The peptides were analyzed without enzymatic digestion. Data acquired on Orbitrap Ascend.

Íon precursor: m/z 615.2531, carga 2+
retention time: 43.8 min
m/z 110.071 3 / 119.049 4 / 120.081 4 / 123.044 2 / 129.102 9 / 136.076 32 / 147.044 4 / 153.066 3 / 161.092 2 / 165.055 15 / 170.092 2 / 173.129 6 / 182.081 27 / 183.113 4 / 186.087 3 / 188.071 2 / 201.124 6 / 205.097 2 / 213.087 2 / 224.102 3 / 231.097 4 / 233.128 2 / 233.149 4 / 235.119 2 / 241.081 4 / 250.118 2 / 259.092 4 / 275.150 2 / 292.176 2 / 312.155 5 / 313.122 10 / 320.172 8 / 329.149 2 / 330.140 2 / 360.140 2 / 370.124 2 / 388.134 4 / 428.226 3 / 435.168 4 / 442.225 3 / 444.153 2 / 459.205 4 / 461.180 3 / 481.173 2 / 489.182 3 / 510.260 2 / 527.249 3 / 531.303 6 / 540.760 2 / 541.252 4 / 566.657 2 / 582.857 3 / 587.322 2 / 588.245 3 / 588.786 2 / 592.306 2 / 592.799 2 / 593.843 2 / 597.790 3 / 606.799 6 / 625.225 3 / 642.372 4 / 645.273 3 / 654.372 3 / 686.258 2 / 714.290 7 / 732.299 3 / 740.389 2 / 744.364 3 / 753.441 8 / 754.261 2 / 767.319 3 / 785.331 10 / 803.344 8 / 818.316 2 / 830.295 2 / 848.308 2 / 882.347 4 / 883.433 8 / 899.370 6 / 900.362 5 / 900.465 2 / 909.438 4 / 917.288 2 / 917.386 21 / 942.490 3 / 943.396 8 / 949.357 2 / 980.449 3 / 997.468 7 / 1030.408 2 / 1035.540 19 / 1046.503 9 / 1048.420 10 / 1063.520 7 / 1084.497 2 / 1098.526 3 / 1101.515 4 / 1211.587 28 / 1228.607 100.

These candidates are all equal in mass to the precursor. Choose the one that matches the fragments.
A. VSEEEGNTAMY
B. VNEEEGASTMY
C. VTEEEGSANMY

C, peptide VTEEEGSANMY.

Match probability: 99%
Peaks accounted for: 136.076 imm Y, 173.129 a2, 182.081 y1, 183.113 b2-H2O, 201.124 b2, 312.155 b3-H2O, 313.122 y2, 330.140 int(GSAN), 360.140 int(TEE), 370.124 int(EEE-H2O), 388.134 int(EEE), 459.205 b4, 481.173 y4-NH3, 489.182 int(TEEE), 588.245 b5, 625.225 y6-NH3, 645.273 b6, 714.290 b7-H2O, 732.299 b7, 754.261 y7-NH3, 785.331 b8-H2O, 803.344 b8, 899.370 b9-H2O, 900.362 b9-NH3, 917.386 b9, 1030.408 b10-H2O, 1048.420 b10